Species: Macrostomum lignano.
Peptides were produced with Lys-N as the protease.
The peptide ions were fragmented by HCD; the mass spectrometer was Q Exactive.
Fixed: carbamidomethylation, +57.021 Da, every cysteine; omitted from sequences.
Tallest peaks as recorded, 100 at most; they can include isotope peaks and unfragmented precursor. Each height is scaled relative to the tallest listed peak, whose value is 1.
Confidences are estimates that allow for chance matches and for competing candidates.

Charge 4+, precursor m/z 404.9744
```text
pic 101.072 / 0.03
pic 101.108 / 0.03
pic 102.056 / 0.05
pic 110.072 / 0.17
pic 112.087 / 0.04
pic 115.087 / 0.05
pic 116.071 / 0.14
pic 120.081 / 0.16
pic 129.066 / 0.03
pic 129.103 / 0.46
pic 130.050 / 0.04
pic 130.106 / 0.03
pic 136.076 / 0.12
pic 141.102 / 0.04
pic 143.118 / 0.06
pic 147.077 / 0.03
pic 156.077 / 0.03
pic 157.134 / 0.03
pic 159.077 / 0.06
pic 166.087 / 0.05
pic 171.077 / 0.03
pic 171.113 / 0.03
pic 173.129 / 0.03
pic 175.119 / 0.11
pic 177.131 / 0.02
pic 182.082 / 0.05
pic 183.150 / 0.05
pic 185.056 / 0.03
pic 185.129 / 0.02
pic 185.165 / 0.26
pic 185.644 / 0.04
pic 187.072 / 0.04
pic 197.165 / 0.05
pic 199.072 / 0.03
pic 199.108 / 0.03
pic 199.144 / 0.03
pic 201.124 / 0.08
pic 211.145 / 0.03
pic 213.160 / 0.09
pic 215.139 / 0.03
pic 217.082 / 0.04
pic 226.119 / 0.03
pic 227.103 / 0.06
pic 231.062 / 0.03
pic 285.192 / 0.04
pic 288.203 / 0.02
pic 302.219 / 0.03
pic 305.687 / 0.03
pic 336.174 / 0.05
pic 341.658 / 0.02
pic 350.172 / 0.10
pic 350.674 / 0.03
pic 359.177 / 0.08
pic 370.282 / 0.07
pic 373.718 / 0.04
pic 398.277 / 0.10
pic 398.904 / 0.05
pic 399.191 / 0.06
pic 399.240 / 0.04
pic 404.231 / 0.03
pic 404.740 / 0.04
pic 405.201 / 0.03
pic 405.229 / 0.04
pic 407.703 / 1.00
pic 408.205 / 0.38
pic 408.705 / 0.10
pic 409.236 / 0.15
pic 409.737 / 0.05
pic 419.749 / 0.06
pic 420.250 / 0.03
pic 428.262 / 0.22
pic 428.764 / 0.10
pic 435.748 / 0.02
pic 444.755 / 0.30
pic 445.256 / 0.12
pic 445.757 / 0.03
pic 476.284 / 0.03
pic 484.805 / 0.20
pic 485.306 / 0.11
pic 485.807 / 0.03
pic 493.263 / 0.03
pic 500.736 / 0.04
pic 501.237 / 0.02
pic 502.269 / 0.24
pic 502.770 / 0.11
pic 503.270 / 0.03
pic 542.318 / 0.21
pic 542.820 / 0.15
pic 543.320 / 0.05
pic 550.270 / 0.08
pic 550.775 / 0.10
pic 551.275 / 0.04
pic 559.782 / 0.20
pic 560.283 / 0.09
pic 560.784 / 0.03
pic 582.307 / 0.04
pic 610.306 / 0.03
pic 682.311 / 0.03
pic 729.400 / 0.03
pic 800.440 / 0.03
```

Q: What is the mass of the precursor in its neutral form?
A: 1615.868 Da, i.e. (m/z − 1.00728) × 4.

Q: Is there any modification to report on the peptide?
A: None.

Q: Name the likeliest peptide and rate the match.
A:
1) KVGITDDAANRTRLS (prob. 99%)

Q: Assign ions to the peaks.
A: {"101.108": "a1+", "112.087": "imm(R-NH3)", "201.124": "y2-H2O+", "211.145": "b2-NH3+", "285.192": "b3+", "370.282": "a4+", "373.718": "y6++", "398.277": "b4+", "409.236": "y7++", "409.737": "y7++ 13C", "435.748": "y8-H2O++", "444.755": "y8++", "445.256": "y8++ 13C", "445.757": "y8++ 13C2", "476.284": "y4+", "493.263": "y9-H2O++", "502.269": "y9++", "502.770": "y9++ 13C", "503.270": "y9++ 13C2", "550.775": "y10-H2O++", "551.275": "y10-H2O++ 13C", "559.782": "y10++", "560.283": "y10++ 13C", "560.784": "y10++ 13C2", "610.306": "y11++", "729.400": "y6-NH3+", "800.440": "y7-NH3+"}

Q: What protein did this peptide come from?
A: Histidine kinase/HSP90-like ATPase domain-containing protein (BOX15_Mlig026879g2, A0A267DKT5), residues 492 to 506; it is shared, with other genes numbering 2.

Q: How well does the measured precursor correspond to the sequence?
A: Compared with the calculated m/z (404.9733), the error amounts to +2.7 ppm.

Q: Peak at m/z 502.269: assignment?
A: The signal at m/z 502.269 corresponds to y9++, namely the last 9 residues (DAANRTRLS), charge 2+.

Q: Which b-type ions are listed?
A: b3 and b4.